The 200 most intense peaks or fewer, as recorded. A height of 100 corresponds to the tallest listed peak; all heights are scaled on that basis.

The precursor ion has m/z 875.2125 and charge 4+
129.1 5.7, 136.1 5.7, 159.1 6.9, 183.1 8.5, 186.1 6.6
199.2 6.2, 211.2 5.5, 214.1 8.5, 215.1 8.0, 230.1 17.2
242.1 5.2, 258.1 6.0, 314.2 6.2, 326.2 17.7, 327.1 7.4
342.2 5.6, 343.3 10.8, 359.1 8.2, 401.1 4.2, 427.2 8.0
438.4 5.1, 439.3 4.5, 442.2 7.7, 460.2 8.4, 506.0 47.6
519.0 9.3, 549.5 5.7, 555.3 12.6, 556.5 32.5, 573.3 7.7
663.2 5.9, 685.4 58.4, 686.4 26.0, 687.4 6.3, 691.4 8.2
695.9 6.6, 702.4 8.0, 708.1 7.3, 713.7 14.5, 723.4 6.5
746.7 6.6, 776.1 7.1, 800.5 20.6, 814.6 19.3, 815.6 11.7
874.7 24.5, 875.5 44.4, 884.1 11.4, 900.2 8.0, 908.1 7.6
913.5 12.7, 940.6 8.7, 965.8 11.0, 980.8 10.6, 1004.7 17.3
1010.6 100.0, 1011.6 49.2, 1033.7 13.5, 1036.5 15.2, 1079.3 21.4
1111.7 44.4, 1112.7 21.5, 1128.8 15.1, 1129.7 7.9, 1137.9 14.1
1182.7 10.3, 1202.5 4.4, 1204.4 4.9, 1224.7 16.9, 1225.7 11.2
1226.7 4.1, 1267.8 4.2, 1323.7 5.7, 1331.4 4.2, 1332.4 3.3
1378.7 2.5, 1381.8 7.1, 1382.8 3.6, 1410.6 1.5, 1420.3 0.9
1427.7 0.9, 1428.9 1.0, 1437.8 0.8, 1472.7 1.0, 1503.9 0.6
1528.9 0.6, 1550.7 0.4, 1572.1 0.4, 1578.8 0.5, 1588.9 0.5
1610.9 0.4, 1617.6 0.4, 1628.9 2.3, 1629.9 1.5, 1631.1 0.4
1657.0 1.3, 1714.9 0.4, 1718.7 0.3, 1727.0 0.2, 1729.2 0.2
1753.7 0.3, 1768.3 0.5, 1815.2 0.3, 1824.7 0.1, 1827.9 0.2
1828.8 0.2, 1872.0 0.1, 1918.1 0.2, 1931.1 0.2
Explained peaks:
230.1  b2
342.2  b3-NH3
343.3  y6²⁺
359.1  b3
442.2  b4-H2O
460.2  b4
506.0  y9²⁺
555.3  b5-H2O
556.5  y10²⁺
573.3  b5
685.4  y6
691.4  b12²⁺
800.5  y7
814.6  b7
815.6  b7 13C
884.1  y17-H2O²⁺
908.1  b16²⁺
913.5  y8
965.8  b17²⁺
1010.6  y9
1011.6  y9 13C
1079.3  b20-H2O²⁺
1111.7  y10
1112.7  y10 13C
1128.8  b21-H2O²⁺
1137.9  b21²⁺
1224.7  y11
1225.7  y11 13C
1323.7  y12
1381.8  b12
1382.8  b12 13C
1528.9  b13
1628.9  a14
Candidate sequences:
#1 TQETILQQRPSVFQGTN(deam)GTSVITPLDPTAQLR (80%)
#2 TQETILQQRPSVFQ(deam)GTNGTSVITPLDPTAQLR (5%)
Species: Mus musculus | Observed mass: 3496.821 Da

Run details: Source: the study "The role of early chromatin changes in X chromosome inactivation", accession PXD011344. The sample under study is from Mus musculus. Sample details: strain: TX1072 female embryonic stem cell line or derived clone; material: embryonic stem cell nuclear extract; extract: anti-FLAG immunoprecipitation, on-bead digest. Protein cleavage by trypsin. MS instrument: Orbitrap Fusion | fragmentation: HCD. The fragment scans are low resolution (about ±0.5 m/z).